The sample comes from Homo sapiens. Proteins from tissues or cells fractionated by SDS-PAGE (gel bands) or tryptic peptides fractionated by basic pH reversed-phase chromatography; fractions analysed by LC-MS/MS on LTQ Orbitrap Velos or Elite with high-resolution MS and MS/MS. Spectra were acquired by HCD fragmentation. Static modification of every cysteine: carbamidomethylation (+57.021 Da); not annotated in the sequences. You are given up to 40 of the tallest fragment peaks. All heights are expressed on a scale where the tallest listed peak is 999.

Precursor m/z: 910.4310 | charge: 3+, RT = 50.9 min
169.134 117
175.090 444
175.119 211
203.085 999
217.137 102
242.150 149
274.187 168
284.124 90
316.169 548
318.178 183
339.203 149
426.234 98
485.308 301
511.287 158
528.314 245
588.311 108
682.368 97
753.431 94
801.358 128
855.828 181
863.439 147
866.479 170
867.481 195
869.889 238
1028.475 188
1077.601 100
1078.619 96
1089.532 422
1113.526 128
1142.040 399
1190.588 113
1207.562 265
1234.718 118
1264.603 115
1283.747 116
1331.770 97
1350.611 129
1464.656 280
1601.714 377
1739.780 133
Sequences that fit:
1) MALMGGIGFIHHNCTPEFQANEVR: 99%
Modifications: only the fixed ones
Elemental formula: C118H181N35O34S3
Theoretical neutral mass: 2728.2672 Da
Mass error: +1.4 ppm
Intensity explained: 63%
Bond coverage: 15 of 23
From protein: Inosine-5'-monophosphate dehydrogenase 1 (IMPDH1, P20839)
Position in protein: 82-105
Taxon: Homo sapiens
Peaks accounted for: 203.085 (b2) | 316.169 (b3) | 175.090 (a2) | 1089.532 (y9) | 1142.040 (y20 2+) | 1601.714 (y13) | 1464.656 (y12) | 1207.562 (y21 2+) | 869.889 (y14 2+) | 175.119 (y1) | 1028.475 (y17 2+) | 274.187 (y2) | 863.439 (y7) | 1350.611 (y11) | 801.358 (y13 2+) | 1113.526 (y19 2+) | 1190.588 (y10) | 588.311 (y5)